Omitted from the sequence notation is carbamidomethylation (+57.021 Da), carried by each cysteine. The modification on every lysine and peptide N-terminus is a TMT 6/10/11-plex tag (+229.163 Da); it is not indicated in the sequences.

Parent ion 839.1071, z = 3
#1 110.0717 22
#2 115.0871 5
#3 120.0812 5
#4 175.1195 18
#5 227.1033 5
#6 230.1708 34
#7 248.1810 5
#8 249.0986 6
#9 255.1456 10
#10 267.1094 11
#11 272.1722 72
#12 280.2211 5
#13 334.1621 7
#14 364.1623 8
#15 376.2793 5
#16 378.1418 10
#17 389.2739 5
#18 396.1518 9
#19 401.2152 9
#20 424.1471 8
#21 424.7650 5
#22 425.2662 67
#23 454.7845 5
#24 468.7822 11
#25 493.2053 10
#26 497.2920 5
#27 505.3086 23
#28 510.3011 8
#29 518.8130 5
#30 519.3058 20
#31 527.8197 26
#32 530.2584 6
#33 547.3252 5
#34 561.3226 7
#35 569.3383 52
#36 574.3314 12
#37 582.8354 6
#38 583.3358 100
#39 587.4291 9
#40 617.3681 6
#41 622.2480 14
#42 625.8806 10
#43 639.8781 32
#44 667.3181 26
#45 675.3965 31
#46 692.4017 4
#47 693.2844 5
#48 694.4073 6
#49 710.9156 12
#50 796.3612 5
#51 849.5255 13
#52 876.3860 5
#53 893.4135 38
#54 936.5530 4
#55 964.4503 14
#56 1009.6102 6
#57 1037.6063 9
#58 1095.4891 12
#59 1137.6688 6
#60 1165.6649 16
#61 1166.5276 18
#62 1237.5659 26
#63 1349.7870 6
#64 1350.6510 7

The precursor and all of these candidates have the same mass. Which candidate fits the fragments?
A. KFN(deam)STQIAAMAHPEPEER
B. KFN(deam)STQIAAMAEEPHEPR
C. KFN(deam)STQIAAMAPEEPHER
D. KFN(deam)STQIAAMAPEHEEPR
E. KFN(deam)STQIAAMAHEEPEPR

Selected: D, KFN(deam)STQIAAMAPEHEEPR.

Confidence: very strong
Fragment annotation: 175.12 y1, 272.17 y2, 401.22 y3, 530.26 y4, 667.32 y5, 334.16 y5^2, 796.36 y6, 893.41 y7, 964.45 y8, 1095.49 y9, 1166.53 y10, 1237.57 y11, 1350.65 y12, 587.43 b1, 849.53 b3, 425.27 b3^2, 936.55 b4, 468.78 b4^2, 1037.61 b5, 519.31 b5^2, 1165.66 b6, 583.34 b6^2, 639.88 b7^2, 1349.79 b8, 675.40 b8^2, 710.92 b9^2, 255.15 y2-NH3, 876.39 y7-NH3, 510.30 b5-H2O^2, 574.33 b6-H2O^2, 1009.61 a5, 1137.67 a6, 227.10 internal-PE, 249.10 internal-EH-H2O, 267.11 internal-EH, 364.16 internal-PEH, 378.14 internal-EHE-H2O, 396.15 internal-EHE, 493.21 internal-PEHE, 622.25 internal-PEHEE, 110.07 imm. H, 120.08 imm. F, 230.17 tag ion